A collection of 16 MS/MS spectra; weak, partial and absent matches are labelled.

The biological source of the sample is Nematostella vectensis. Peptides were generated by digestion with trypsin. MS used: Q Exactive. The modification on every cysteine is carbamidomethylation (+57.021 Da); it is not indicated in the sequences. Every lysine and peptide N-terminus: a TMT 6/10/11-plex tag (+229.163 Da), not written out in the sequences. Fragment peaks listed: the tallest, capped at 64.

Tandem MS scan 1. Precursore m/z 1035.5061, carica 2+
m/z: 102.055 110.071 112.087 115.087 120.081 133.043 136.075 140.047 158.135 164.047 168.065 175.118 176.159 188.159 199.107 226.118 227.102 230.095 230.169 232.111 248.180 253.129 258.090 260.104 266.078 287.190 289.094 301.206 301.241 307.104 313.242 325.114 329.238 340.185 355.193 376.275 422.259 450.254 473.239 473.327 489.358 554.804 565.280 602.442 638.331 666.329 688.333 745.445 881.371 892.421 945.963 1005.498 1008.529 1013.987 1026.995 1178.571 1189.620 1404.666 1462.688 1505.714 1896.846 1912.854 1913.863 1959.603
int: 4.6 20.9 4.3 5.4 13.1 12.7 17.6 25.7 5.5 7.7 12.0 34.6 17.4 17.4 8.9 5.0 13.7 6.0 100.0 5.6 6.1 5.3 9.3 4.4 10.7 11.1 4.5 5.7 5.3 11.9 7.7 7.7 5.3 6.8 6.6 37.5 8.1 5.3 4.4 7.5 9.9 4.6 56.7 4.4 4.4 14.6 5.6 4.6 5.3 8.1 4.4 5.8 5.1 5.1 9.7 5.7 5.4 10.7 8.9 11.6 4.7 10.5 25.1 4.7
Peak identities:
175.118 y_1+
881.371 y_7+
1178.571 y_10+
1404.666 y_12+
1505.714 y_13+
287.190 b_1+
450.254 b_2+
565.280 b_3+
666.329 b_4+
892.421 b_6+
1005.498 b_7+
1189.620 b_9+
422.259 a_2+
638.331 a_4+
1026.995 prec-NH3++
340.185 internal PEI
102.055 E immonium
112.087 R-NH3 immonium
133.043 C(cam) immonium
136.075 Y immonium
230.169 cleaved tag
Match: GYDTPEIALNCGMMLR, 90%
PTMs: only the fixed ones
Cleavages seen: 8 of 15
Measured neutral mass: 2068.998 Da
Stretches of unproven order: P5-E6, A8-L9, N10-L15

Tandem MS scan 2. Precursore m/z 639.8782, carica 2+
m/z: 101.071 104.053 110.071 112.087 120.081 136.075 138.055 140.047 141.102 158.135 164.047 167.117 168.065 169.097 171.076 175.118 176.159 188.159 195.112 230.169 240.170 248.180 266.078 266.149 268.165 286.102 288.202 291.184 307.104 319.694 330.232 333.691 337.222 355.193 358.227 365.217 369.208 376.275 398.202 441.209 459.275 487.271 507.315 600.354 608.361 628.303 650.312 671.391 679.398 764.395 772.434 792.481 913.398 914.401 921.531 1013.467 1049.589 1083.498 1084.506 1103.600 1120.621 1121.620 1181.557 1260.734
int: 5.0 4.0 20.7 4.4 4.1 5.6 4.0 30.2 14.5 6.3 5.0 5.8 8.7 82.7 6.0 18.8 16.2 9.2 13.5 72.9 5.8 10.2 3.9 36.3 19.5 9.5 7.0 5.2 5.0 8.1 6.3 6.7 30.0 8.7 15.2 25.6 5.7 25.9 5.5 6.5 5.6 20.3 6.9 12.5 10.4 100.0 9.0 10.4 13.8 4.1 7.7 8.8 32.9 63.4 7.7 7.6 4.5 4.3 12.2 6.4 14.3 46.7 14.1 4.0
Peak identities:
376.275 y_1+
608.361 y_3+
679.398 y_4+
921.531 y_6+
358.227 b_2+
600.354 b_4+
671.391 b_5+
330.232 a_2+
104.053 M immonium
230.169 cleaved tag
Match: AGIEAMTK, 30% or anything else, 70%
Measured neutral mass: 1277.742 Da

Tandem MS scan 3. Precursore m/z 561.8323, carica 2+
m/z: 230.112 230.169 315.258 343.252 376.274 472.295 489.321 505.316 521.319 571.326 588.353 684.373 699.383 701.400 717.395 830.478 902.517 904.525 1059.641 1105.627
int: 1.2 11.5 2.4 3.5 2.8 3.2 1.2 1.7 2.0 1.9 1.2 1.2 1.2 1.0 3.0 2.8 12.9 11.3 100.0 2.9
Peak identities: no ion series assigned
Match: unassigned
Measured neutral mass: 1121.650 Da

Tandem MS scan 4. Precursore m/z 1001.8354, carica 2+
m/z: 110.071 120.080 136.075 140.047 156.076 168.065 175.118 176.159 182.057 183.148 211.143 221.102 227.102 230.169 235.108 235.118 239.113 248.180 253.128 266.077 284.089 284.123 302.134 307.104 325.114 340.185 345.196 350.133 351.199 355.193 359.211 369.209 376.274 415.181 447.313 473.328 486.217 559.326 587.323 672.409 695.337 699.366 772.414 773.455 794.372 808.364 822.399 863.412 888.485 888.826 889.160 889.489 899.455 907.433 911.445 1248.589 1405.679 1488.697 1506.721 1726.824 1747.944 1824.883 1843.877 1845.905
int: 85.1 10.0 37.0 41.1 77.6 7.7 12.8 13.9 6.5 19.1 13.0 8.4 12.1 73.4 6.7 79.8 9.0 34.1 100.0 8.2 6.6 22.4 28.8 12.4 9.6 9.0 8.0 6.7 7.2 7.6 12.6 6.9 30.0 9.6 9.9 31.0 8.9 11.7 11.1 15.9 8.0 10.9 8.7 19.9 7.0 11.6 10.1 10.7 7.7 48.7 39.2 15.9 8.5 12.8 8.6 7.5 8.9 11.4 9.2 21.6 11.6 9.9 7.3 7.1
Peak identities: no ion series assigned
Match: not identified
Measured neutral mass: 2001.656 Da

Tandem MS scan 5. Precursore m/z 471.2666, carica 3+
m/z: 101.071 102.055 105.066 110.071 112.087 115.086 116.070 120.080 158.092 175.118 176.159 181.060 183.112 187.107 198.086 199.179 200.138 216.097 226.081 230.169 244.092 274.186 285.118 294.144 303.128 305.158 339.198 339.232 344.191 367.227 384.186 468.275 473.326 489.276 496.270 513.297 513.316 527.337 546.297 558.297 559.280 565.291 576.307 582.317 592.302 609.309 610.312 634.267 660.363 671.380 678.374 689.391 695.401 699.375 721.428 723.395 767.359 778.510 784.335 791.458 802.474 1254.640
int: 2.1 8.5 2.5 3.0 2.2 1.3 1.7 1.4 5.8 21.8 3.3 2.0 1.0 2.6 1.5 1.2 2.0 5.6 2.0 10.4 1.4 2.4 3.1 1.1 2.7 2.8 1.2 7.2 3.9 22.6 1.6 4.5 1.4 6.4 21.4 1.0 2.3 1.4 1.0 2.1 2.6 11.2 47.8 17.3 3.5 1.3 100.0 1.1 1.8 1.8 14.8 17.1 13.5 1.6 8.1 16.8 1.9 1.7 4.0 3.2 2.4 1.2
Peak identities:
175.118 y_1+
274.186 y_2+
489.276 y_4+
576.307 y_5+
689.391 y_6+
802.474 y_7+
367.227 b_1+
496.270 b_2+
610.312 b_3+
723.395 b_4+
158.092 y_1-NH3+
344.191 y_3-NH3+
558.297 y_5-H2O+
559.280 y_5-NH3+
671.380 y_6-H2O+
592.302 b_3-H2O+
339.232 a_1+
468.275 a_2+
582.317 a_3+
695.401 a_4+
187.107 internal SV
198.086 internal SQ-H2O
216.097 internal SQ
226.081 internal EN-H2O
244.092 internal EN
285.118 internal SQS-H2O
303.128 internal SQS
101.071 Q immonium
102.055 E immonium
110.071 H immonium
112.087 R-NH3 immonium
230.169 cleaved tag
Match: HENLLSQSVR, 99%
PTMs: only the fixed ones
Cleavages seen: 8 of 9
Measured neutral mass: 1410.778 Da
Stretches of unproven order: Q7-S8

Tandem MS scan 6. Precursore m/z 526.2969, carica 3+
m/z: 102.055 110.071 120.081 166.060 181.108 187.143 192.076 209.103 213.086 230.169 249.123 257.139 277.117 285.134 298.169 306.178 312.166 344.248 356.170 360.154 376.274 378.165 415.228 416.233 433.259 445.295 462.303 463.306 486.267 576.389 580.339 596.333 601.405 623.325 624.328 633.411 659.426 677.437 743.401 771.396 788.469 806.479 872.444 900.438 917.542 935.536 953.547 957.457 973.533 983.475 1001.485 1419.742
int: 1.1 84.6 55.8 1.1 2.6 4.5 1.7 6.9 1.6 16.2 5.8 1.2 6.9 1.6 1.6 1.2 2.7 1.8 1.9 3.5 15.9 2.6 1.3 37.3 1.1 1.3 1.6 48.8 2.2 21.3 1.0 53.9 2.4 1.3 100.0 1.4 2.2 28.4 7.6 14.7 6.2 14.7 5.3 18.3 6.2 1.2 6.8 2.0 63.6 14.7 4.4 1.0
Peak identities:
376.274 y_1+
463.306 y_2+
576.389 y_3+
677.437 y_4+
806.479 y_5+
953.547 y_6+
416.233 b_2+
624.328 b_4+
771.396 b_5+
900.438 b_6+
1001.485 b_7+
445.295 y_2-H2O+
659.426 y_4-H2O+
788.469 y_5-H2O+
935.536 y_6-H2O+
983.475 b_7-H2O+
596.333 a_4+
743.401 a_5+
872.444 a_6+
181.108 internal AH-CO
209.103 internal AH
249.123 internal FE-CO
257.139 internal HF-CO
277.117 internal FE
285.134 internal HF
356.170 internal AHF
360.154 internal FET-H2O
378.165 internal FET
102.055 E immonium
110.071 H immonium
120.081 F immonium
230.169 cleaved tag
Match: ADAHFETLSK, 99%
PTMs: only the fixed ones
Cleavages seen: 7 of 9
Measured neutral mass: 1575.869 Da
Stretches of unproven order: A1-D2, A3-H4

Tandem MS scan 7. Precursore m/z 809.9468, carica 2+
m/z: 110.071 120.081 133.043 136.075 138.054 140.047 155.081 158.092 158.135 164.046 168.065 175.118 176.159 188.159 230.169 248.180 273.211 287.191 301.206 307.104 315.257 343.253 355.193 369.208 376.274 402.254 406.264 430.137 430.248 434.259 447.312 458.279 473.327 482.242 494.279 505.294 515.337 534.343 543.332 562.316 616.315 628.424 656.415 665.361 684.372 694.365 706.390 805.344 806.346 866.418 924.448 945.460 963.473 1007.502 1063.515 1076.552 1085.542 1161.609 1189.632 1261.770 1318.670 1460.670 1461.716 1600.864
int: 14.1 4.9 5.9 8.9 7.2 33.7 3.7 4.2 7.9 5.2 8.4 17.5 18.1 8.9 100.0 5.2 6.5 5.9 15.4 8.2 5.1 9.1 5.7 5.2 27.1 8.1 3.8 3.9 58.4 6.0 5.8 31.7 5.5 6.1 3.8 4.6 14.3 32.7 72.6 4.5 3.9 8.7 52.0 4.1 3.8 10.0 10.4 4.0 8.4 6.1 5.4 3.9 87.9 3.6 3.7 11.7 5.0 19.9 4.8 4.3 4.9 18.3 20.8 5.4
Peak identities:
376.274 y_1+
1161.609 y_8+
343.253 b_1+
458.279 b_2+
684.372 b_4+
315.257 a_1+
133.043 C(cam) immonium
230.169 cleaved tag
Match: LDPELQSACK, 60% or anything else, 40%
Measured neutral mass: 1617.879 Da

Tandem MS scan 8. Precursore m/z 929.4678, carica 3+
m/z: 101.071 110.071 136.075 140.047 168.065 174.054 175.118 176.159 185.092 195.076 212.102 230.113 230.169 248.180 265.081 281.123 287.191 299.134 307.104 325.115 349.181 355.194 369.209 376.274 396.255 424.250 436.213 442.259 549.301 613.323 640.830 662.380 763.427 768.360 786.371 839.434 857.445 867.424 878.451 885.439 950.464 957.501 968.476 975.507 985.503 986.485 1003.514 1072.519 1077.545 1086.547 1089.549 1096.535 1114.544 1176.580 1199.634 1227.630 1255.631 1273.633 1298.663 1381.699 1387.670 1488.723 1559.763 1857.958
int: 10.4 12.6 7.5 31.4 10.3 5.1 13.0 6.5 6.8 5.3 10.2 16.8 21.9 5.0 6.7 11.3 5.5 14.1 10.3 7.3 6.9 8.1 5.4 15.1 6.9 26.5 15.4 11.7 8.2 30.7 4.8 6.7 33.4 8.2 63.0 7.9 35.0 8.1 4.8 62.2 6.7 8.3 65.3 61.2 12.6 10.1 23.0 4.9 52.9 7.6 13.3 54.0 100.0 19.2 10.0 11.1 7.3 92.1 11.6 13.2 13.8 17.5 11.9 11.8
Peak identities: no ion series assigned
Match: none found
Measured neutral mass: 2785.382 Da

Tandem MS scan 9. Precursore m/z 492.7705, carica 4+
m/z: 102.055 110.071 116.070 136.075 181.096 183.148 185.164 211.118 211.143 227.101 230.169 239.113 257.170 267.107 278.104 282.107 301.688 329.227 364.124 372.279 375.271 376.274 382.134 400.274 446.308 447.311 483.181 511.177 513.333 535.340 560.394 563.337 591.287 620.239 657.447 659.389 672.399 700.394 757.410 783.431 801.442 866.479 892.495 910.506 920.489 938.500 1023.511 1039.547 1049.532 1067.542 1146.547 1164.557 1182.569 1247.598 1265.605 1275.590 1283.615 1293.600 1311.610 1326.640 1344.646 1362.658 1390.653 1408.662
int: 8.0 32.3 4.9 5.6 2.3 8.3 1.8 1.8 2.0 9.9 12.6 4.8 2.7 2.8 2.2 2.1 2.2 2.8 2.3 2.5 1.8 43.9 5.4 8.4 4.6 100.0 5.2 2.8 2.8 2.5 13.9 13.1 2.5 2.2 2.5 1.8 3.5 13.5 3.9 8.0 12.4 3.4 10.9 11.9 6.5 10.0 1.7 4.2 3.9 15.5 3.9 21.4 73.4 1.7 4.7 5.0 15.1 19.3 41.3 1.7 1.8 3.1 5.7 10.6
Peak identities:
376.274 y_1+
447.311 y_2+
560.394 y_3+
657.447 y_4+
329.227 y_4++
400.274 b_2+
563.337 b_3+
700.394 b_4+
801.442 b_5+
938.500 b_6+
1067.542 b_7+
1182.569 b_8+
1311.610 b_9+
1408.662 b_10+
783.431 b_5-H2O+
920.489 b_6-H2O+
1049.532 b_7-H2O+
1164.557 b_8-H2O+
1293.600 b_9-H2O+
1390.653 b_10-H2O+
372.279 a_2+
535.340 a_3+
672.399 a_4+
910.506 a_6+
1039.547 a_7+
1283.615 a_9+
183.148 internal PL-CO
211.118 internal HT-CO
211.143 internal PL
227.101 internal EP
239.113 internal HT
267.107 internal HE
364.124 internal HED-H2O
382.134 internal HED
483.181 internal THED
511.177 internal HEDE
102.055 E immonium
110.071 H immonium
136.075 Y immonium
230.169 cleaved tag
Match: GLYHTHEDEPLAK, 99%
PTMs: only the fixed ones
Cleavages seen: 11 of 12
Measured neutral mass: 1967.053 Da
Stretches of unproven order: G1-L2

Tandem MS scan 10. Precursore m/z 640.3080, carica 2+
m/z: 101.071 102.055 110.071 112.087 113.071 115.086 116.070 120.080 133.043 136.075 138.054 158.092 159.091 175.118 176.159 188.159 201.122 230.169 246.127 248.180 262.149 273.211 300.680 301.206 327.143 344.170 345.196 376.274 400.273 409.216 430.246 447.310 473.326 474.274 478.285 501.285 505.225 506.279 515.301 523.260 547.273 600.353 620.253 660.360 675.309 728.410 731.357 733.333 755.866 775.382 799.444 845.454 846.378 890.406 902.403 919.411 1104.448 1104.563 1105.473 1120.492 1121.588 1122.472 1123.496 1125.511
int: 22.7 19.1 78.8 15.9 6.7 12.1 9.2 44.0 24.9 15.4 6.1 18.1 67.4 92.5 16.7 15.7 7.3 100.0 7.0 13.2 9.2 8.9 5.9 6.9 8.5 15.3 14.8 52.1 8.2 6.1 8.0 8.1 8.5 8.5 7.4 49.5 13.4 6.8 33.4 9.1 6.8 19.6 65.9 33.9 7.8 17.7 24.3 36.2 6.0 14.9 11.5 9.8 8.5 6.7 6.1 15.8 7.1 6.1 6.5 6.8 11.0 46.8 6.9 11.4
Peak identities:
175.118 y_1+
547.273 y_3+
660.360 y_4+
775.382 y_5+
890.406 y_6+
505.225 b_2+
620.253 b_3+
733.333 b_4+
919.411 b_5+
158.092 y_1-NH3+
344.170 y_2-NH3+
112.087 R-NH3 immonium
133.043 C(cam) immonium
159.091 W immonium
230.169 cleaved tag
Match: CDDIWWR, 90%
PTMs: only the fixed ones
Cleavages seen: 6 of 6
Measured neutral mass: 1278.601 Da
Stretches of unproven order: none

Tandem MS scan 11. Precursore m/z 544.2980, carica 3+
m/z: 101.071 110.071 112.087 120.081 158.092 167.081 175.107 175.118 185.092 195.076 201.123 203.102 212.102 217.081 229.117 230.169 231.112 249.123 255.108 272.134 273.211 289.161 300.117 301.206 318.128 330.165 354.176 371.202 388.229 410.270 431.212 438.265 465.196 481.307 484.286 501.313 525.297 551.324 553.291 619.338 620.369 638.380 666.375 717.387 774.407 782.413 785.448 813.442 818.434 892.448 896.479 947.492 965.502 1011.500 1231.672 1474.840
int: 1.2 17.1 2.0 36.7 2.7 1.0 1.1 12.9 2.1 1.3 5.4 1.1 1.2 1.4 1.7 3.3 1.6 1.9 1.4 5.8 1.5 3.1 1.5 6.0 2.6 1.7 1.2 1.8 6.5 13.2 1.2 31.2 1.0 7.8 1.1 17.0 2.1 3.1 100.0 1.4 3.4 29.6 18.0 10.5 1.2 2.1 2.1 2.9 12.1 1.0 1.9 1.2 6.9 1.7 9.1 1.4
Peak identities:
175.118 y_1+
289.161 y_2+
388.229 y_3+
501.313 y_4+
717.387 y_6+
818.434 y_7+
965.502 y_8+
301.206 b_1+
438.265 b_2+
553.291 b_3+
666.375 b_4+
813.442 b_5+
158.092 y_1-NH3+
272.134 y_2-NH3+
371.202 y_3-NH3+
484.286 y_4-NH3+
947.492 y_8-H2O+
896.479 b_6-H2O+
273.211 a_1+
410.270 a_2+
525.297 a_3+
638.380 a_4+
785.448 a_5+
175.107 internal TT-CO
185.092 internal TT-H2O
201.123 internal DI-CO
203.102 internal TT
217.081 internal TD
229.117 internal DI
231.112 internal FT-H2O
249.123 internal FT
300.117 internal TTD-H2O
318.128 internal TTD
330.165 internal TDI
431.212 internal TTDI
465.196 internal FTTD
110.071 H immonium
112.087 R-NH3 immonium
120.081 F immonium
230.169 cleaved tag
Match: AHDIFTTDIVNR, 99%
PTMs: only the fixed ones
Cleavages seen: 10 of 11
Measured neutral mass: 1629.872 Da
Stretches of unproven order: T7-D8

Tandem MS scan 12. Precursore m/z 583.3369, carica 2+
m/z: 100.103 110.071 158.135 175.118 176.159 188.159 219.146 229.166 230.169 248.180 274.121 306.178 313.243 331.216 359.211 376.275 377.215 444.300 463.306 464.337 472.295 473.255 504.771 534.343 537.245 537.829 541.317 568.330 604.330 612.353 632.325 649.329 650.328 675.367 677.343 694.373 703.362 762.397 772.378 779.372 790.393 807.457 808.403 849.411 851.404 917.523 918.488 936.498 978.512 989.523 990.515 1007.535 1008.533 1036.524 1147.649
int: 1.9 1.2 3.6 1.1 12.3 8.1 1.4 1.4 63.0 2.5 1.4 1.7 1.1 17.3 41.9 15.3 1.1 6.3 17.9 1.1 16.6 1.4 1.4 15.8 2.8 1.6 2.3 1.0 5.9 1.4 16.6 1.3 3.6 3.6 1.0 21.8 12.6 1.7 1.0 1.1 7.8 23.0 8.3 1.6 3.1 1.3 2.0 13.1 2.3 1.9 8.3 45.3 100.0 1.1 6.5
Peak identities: no ion series assigned
Match: none found
Measured neutral mass: 1164.659 Da

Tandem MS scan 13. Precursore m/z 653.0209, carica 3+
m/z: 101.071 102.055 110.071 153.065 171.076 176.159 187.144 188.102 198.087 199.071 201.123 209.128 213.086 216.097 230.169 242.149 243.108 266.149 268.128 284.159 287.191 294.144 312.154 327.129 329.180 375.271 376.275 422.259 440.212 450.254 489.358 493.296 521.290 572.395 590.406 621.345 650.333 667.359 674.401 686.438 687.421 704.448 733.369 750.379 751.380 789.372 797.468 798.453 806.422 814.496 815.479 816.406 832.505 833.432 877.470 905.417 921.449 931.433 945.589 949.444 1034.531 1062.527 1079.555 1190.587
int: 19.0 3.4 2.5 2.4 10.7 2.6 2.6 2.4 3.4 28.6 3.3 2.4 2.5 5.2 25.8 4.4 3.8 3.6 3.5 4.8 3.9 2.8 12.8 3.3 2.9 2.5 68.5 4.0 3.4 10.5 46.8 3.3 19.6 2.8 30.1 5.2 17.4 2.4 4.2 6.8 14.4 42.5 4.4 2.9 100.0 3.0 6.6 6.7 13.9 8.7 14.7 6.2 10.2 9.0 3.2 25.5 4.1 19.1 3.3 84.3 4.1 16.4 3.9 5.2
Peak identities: no ion series assigned
Match: none found
Measured neutral mass: 1956.041 Da

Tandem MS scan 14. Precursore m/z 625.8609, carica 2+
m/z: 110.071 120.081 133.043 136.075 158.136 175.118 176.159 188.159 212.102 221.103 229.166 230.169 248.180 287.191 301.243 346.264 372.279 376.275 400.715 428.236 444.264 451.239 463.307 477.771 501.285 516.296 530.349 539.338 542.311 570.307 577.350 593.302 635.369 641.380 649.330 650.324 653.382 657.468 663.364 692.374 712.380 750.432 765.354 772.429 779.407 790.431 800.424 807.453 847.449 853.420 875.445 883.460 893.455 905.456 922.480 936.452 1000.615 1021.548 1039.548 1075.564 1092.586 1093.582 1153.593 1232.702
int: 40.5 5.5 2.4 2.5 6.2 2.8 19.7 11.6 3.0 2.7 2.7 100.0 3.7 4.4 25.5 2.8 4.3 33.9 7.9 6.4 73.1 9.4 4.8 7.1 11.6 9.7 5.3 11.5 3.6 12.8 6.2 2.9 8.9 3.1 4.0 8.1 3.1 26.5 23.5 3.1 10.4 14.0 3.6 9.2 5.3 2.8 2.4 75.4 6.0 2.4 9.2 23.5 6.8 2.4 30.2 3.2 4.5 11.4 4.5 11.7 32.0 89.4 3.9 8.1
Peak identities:
376.275 y_1+
539.338 y_2+
653.382 y_3+
750.432 y_4+
807.453 y_5+
922.480 y_6+
444.264 b_2+
501.285 b_3+
712.380 b_5+
875.445 b_6+
635.369 y_3-H2O+
790.431 y_5-NH3+
905.456 y_6-NH3+
301.243 a_1+
847.449 a_6+
136.075 Y immonium
230.169 cleaved tag
Match: VDGPNYK, 90%
PTMs: only the fixed ones
Cleavages seen: 6 of 6
Measured neutral mass: 1249.707 Da
Stretches of unproven order: none

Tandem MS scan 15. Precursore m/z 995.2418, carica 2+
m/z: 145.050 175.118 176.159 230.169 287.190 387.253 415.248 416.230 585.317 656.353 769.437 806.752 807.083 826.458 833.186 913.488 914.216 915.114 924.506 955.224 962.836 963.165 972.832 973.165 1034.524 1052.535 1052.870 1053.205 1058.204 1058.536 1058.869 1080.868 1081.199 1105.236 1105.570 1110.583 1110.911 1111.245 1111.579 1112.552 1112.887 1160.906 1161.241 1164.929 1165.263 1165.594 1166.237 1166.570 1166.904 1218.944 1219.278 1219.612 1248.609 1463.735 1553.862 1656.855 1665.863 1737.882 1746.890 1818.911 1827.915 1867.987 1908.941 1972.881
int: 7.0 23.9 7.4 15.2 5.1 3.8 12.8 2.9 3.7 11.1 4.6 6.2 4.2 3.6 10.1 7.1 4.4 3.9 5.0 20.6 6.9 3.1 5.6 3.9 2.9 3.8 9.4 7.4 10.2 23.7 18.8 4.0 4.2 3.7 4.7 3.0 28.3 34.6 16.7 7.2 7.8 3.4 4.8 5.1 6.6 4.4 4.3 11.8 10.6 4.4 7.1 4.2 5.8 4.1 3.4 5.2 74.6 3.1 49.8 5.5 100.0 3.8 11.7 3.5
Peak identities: no ion series assigned
Match: no peptide assigned
Measured neutral mass: 1988.469 Da

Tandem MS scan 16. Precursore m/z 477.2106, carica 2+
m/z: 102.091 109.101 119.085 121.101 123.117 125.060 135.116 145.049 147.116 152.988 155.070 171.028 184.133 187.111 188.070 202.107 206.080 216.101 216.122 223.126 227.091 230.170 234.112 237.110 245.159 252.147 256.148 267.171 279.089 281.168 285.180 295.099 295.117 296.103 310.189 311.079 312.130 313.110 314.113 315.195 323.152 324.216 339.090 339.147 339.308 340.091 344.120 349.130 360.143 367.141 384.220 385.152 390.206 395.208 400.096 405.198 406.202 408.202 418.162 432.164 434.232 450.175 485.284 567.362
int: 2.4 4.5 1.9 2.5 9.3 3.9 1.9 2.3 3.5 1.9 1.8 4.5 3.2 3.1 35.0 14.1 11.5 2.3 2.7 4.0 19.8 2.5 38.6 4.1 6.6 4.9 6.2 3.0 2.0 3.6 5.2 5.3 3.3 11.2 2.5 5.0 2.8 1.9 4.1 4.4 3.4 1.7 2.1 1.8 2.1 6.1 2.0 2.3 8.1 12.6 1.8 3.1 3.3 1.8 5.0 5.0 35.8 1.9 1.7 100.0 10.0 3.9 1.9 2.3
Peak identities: no ion series assigned
Match: no confident match
Measured neutral mass: 952.407 Da